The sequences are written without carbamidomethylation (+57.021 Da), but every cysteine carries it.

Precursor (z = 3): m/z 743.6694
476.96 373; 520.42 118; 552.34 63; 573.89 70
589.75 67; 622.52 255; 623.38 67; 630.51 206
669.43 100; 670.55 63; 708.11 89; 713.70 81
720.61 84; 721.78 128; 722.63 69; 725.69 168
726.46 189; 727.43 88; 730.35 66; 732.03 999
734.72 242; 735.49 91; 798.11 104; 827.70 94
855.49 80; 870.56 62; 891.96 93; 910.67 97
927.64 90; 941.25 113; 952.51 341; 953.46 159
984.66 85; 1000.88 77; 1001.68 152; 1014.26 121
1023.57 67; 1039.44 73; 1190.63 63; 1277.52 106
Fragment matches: y5 669.43, y7 855.49, y8 952.51, y8²⁺ 476.96, y9 1039.44, y9²⁺ 520.42, y13²⁺ 713.70, y15²⁺ 827.70, y16²⁺ 891.96, b10²⁺ 552.34, b11 1190.63, b12 1277.52, b18²⁺ 984.66, b12-H2O²⁺ 630.51, y8+i 953.46
Hits: {"ALDFENLNDASSPGEFLM[+15.9949]DK": "90%"}
Mods: oxidation on M18 | Formula: C96H145N23O36S | Theoretical neutral mass: 2227.9943 Da | Precursor mass error: -3.6 ppm | Bonds covered: 9 of 19 | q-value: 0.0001 | Order not shown by the fragments: A1-F4, N6-L7, N8-A10, G14-E15, F16-M18, D19-K20

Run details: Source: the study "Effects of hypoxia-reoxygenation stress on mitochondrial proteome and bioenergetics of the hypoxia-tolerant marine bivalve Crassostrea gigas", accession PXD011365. The biological source of the sample is Magallana gigas. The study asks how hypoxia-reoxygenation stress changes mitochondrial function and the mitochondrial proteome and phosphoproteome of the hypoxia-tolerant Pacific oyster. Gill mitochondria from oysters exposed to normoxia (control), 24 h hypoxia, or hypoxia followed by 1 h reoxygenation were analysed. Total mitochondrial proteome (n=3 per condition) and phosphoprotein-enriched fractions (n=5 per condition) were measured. Sample conditions: material: gill mitochondria; extract: phosphoprotein-enriched mitochondrial proteins. Enzyme used for proteolysis: trypsin. Expect fragment mass errors of up to 0.5 m/z.